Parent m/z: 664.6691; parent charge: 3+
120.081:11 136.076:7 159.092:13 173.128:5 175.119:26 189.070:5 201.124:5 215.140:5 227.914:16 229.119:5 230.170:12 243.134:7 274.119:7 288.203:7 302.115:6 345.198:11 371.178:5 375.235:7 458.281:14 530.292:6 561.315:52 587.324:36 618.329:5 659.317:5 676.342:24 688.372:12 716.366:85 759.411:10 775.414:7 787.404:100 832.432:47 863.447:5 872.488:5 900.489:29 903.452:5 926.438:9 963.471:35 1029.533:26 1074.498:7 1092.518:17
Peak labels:
y1 +R	175.119
y2 +L	288.203
y3 +S	375.235
y4 +W	561.315
y5 +D	676.342
y6 +V	775.414
y7 +G	832.432
y8 +M	963.471
y9 +E	1092.518
b1 +(tmt)-D	345.198
b2 +L	458.281
b3 +E	587.324
b4 +E	716.366
b5 +A	787.404
b6 +L	900.489
b7 +E	1029.533
y5-NH3	659.317
y9-H2O	1074.498
a4	688.372
a5	759.411
a6	872.488
int. SL-CO	173.128
int. MG	189.070
int. SL	201.124
int. LE-CO	215.140
int. LE	243.134
int. WS	274.119
int. DW	302.115
imm(W)	159.092
cleaved tag	230.170
Suggested sequence: (tmt)-DLEEALEMGVDWSLR 99%
Molecular formula: C84[13C]4H139N20[15N]O29S; Calculated monoisotopic mass: 1990.9873 Da; Share of listed intensity explained: 90%; Backbone bonds with an ion: 14 of 14; From protein: RNA-splicing ligase RtcB homolog (RTCB, Q9Y3I0); Protein positions: 167-181; Neutral mass: 1990.985 Da; Order taken from the database: none

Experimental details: Derived from Homo sapiens. Recorded for this sample: strain: HEK293; material: cell lysate; treatment: anti-myc co-immunoprecipitation (PMP22 bait); extract: anti-myc immunoprecipitate; method: TMT 6-plex, MudPIT LC-MS/MS. For digestion, trypsin was used. Peptides were fragmented with HCD.